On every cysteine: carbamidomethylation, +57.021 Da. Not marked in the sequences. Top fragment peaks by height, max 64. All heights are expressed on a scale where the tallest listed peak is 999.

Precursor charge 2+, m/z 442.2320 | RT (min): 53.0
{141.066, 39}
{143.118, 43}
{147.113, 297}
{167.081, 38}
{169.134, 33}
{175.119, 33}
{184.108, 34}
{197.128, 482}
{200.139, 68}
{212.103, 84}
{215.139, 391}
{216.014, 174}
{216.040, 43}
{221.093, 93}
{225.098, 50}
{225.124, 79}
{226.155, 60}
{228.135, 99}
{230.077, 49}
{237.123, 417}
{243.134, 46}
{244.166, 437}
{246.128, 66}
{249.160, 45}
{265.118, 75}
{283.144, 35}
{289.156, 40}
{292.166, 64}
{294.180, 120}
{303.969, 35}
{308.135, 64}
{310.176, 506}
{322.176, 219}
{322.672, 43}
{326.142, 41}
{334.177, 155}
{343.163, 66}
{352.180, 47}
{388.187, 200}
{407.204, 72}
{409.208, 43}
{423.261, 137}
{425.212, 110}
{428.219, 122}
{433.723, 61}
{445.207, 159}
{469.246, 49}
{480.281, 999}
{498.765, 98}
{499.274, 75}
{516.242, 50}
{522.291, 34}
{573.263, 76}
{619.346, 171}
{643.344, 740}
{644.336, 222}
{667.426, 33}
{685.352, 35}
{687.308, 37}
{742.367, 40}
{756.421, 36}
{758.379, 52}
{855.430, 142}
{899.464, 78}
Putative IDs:
* TYFLDPK	more likely than not
Ions assigned: 147.11 y(1); 226.16 y(2)-H2O; 237.12 a(2); 244.17 y(2); 265.12 b(2); 310.18 y(5)²⁺; 433.72 parent-NH3²⁺; 619.35 y(5)

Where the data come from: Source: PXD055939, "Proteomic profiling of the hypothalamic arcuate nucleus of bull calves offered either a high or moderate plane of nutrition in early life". The sample analysed here came from Bos taurus. Sample conditions: material: hypothalamic arcuate nucleus. Protein cleavage by trypsin. Acquisition details: instrument Q Exactive HF, fragmentation HCD.